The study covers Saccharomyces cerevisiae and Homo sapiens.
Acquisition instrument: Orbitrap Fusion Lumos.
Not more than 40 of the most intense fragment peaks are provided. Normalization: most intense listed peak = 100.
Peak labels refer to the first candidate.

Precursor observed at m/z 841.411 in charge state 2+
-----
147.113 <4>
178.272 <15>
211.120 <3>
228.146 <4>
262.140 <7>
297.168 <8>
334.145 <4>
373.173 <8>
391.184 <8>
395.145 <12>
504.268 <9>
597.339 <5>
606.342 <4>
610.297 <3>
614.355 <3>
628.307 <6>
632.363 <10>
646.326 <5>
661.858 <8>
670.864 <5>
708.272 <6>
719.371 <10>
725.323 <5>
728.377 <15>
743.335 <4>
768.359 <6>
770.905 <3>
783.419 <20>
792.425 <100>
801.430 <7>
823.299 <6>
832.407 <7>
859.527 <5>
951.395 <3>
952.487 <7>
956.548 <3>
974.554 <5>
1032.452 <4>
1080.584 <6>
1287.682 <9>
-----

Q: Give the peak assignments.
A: 147.113 y1 | 262.140 y2 | 391.184 y3 | 504.268 y4 | 632.363 y5 | 859.527 y7 | 974.554 y8 | 1287.682 y11 | 228.146 b2 | 395.145 b3 | 708.272 b6 | 823.299 b7 | 951.395 b8 | 646.326 b11 2+ | 768.359 b13 2+ | 373.173 y3-H2O | 614.355 y5-H2O | 956.548 y8-H2O | 211.120 b2-NH3 | 297.168 b3-H3PO4 | 610.297 b6-H3PO4 | 725.323 b7-H3PO4 | 952.487 b9-H3PO4 | 1032.452 b9-H2O | 1080.584 b10-H3PO4 | 597.339 b11-H3PO4 2+ | 661.858 b12-H3PO4 2+ | 719.371 b13-H3PO4 2+ | 792.425 p-H3PO4 2+ | 832.407 p-H2O 2+

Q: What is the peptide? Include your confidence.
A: ARS(+79.97)PTDDKVKIEDK
Estimated probability: 99%

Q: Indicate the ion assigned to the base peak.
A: The ion p-H3PO4 2+ accounts for m/z 792.425: the whole peptide after loss of phosphoric acid.

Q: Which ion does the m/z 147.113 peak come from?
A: The identity of the m/z 147.113 peak is y1: the last residue (K), charge 1+.

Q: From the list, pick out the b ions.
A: b2, b3, b6, b7, b8, b11 and b13.